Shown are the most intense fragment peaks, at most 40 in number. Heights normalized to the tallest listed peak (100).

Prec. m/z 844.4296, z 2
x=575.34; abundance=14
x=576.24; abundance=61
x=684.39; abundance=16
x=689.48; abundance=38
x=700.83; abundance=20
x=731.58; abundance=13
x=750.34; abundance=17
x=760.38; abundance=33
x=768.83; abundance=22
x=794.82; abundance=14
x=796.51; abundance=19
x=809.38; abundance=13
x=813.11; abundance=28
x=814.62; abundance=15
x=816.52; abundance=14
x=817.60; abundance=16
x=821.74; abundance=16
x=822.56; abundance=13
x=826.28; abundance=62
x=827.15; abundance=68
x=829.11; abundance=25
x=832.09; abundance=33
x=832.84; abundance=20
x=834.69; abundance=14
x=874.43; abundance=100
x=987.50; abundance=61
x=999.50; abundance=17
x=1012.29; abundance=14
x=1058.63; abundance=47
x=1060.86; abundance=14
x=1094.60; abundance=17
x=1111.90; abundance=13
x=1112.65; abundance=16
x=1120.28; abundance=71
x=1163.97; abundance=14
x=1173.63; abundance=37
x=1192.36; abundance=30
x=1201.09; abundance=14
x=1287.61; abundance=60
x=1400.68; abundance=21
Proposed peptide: TSVLNDALNAINN[Deamidated]AEK
Estimated confidence: 0.55
Close rivals: TSVLNDALNAIN[Deamidated]NAEK (confidence 0.40)
Same sequence; the site is what is uncertain.
Measured neutral mass: 1686.845 Da
Identified fragments for the first candidate:
x=575.34; abundance=14; id=?
x=576.24; abundance=61; id=y5
x=684.39; abundance=16; id=b7-17
x=689.48; abundance=38; id=y6
x=700.83; abundance=20; id=y13(2+)
x=731.58; abundance=13; id=?
x=750.34; abundance=17; id=y14(2+)
x=760.38; abundance=33; id=y7
x=768.83; abundance=22; id=?
x=794.82; abundance=14; id=?
x=796.51; abundance=19; id=b8-18
x=809.38; abundance=13; id=?
x=813.11; abundance=28; id=?
x=814.62; abundance=15; id=?
x=816.52; abundance=14; id=?
x=817.60; abundance=16; id=?
x=821.74; abundance=16; id=?
x=822.56; abundance=13; id=?
x=826.28; abundance=62; id=?
x=827.15; abundance=68; id=?
x=829.11; abundance=25; id=?
x=832.09; abundance=33; id=?
x=832.84; abundance=20; id=?
x=834.69; abundance=14; id=?
x=874.43; abundance=100; id=y8
x=987.50; abundance=61; id=y9
x=999.50; abundance=17; id=b10
x=1012.29; abundance=14; id=?
x=1058.63; abundance=47; id=y10
x=1060.86; abundance=14; id=?
x=1094.60; abundance=17; id=b11-18
x=1111.90; abundance=13; id=?
x=1112.65; abundance=16; id=b11
x=1120.28; abundance=71; id=?
x=1163.97; abundance=14; id=?
x=1173.63; abundance=37; id=y11
x=1192.36; abundance=30; id=?
x=1201.09; abundance=14; id=?
x=1287.61; abundance=60; id=y12
x=1400.68; abundance=21; id=y13

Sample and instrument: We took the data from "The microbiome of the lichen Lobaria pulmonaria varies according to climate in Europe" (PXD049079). Conditions of this sample: organism: Lobaria pulmonaria; material: lichen thallus; extract: SDS-PAGE gel band tryptic digest. Cleavage enzyme: trypsin. Spectra were acquired by CID fragmentation; the instrument was LTQ Orbitrap Elite. Fragments were measured at unit resolution, so match them within 0.5 m/z.